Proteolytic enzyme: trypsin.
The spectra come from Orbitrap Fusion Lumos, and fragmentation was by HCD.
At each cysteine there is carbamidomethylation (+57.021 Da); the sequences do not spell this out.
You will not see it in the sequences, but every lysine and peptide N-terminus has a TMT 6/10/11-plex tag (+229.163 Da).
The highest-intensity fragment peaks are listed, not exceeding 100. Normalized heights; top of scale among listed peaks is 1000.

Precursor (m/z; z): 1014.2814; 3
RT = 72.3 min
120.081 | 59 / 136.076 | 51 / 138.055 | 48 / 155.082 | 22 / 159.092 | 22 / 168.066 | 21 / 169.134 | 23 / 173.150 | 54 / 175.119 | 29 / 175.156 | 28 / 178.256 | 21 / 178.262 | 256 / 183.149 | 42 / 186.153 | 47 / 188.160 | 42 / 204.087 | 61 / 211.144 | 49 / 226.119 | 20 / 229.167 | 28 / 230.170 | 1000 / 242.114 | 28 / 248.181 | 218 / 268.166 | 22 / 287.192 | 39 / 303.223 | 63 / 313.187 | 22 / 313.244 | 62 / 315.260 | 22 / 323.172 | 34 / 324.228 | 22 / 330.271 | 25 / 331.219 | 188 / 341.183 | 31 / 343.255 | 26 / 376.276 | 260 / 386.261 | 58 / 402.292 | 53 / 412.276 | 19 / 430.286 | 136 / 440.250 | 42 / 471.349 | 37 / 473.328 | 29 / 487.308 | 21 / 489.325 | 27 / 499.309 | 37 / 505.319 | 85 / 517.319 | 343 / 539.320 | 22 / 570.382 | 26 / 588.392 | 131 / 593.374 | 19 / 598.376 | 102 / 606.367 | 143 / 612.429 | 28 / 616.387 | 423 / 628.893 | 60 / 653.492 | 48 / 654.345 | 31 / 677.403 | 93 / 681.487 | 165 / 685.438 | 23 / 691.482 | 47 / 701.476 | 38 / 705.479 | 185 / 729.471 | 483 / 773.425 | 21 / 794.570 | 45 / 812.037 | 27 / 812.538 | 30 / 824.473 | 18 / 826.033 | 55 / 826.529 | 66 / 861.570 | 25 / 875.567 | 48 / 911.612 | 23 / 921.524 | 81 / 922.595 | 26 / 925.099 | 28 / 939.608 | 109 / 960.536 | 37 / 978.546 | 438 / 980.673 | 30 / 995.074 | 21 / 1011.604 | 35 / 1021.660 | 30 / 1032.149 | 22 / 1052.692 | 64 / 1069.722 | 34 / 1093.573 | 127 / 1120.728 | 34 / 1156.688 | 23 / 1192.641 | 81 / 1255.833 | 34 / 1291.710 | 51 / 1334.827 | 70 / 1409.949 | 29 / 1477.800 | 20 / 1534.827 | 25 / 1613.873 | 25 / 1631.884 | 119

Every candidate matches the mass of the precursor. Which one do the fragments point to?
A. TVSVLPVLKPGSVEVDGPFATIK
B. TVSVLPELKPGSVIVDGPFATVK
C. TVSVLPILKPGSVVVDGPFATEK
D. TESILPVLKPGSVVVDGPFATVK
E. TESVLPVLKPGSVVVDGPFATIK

C: TVSVLPILKPGSVVVDGPFATEK. In terms of matched b and y ions, the counts are 9 for A, 8 for B, 29 for C, 2 for D and 3 for E.

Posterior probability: 0.99
Marked peaks: 376.276 = y1 +K, 505.319 = y2 +E, 606.367 = y3 +T, 677.403 = y4 +A, 824.473 = y5 +F, 921.524 = y6 +P, 978.546 = y7 +G, 1093.573 = y8 +D, 1192.641 = y9 +V, 1291.710 = y10 +V, 1477.800 = y12 +SV, 1534.827 = y13 +G, 1631.884 = y14 +P, 995.074 = y15^2 +K, 1156.688 = y18^2 +PIL, 331.219 = b1 +T, 430.286 = b2 +V, 517.319 = b3 +S, 616.387 = b4 +V, 729.471 = b5 +L, 826.529 = b6 +P, 939.608 = b7 +I, 1052.692 = b8 +L, 1409.949 = b9 +K, 705.479 = b9^2, 826.033 = b12^2 +PGS, 875.567 = b13^2 +V, 925.099 = b14^2 +V, 1032.149 = b16^2 +VD, 487.308 = y2-18, 960.536 = y7-18, 1613.873 = y14-18, 412.276 = b2-18, 499.309 = b3-18, 598.376 = b4-18, 303.223 = a1, 402.292 = a2, 489.325 = a3, 588.392 = a4, 701.476 = a5, 911.612 = a7, 155.082 = int(PG), 183.149 = int(LP-28), 211.144 = int(LP), 242.114 = int(PGS), 324.228 = int(LPI), 341.183 = int(PGSV), 440.250 = int(PGSVV), 471.349 = int(LK), 539.320 = int(PGSVVV), 681.487 = int(PILK), 120.081 = F immonium, 230.170 = intact tag